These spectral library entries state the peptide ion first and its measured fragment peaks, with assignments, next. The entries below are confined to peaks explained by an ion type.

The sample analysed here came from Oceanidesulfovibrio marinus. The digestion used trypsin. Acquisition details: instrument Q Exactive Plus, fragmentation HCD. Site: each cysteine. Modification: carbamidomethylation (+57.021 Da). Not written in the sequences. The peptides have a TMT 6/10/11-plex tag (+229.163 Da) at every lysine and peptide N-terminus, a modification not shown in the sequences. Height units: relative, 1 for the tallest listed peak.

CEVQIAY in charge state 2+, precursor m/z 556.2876
101.071, 0.22 "Imm-Q"
136.076, 0.22 "Imm-Y"
182.081, 0.41 "y1"
230.170, 0.48 "whole tag"
253.118, 0.20 "y2"
390.200, 0.05 "b1"
519.242, 0.30 "b2"
618.311, 0.38 "b3"
718.376, 0.08 "a4"
746.370, 1.00 "b4"
859.454, 0.12 "b5"
Conf.: high, 99%